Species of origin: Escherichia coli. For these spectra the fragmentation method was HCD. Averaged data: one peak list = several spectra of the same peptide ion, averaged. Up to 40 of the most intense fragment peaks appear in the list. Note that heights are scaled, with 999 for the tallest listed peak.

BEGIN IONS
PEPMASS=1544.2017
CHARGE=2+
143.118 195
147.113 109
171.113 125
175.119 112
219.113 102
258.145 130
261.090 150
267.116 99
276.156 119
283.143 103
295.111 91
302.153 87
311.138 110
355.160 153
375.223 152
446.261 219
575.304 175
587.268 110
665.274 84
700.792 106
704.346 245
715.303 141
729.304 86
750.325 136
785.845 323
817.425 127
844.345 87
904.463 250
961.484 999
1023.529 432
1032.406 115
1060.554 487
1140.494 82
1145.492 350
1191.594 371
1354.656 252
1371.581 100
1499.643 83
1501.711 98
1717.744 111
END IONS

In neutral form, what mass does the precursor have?
Taking the proton mass 1.00728 off the m/z and then multiplying by 2 gives 3086.389 Da.

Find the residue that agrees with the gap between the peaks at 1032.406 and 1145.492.
Between the peaks lies a gap of 113.086, matching leucine or isoleucine (L/I), for which the residue mass is 113.084.

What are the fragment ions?
y1 +K = 147.113 | y2 +E = 276.156 | y3 +V = 375.223 | y4 +A = 446.261 | y5 +E = 575.304 | y6 +E = 704.346 | y7 +I = 817.425 | y8 +S = 904.463 | y9 +G = 961.484 | y10 +V = 1060.554 | b2 +GI = 171.113 | b3 +M = 302.153 | b9 = 1032.406 | b10 +L = 1145.492 | b12 +PE = 1371.581 | b13 +Q = 1499.643 | b13^2 = 750.325 | b14^2 +A = 785.845 | b15 +F = 1717.744 | y2-H2O = 258.145 | a2 = 143.118 | int(AF) = 219.113 | int(ME) = 261.090 | int(FY-CO) = 283.143 | int(FY) = 311.138 | int(PEQ) = 355.160

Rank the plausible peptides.
GIMEGEYDHLPEQAFYM(+15.99)VGSIEEAVEK
Conf.: 0.99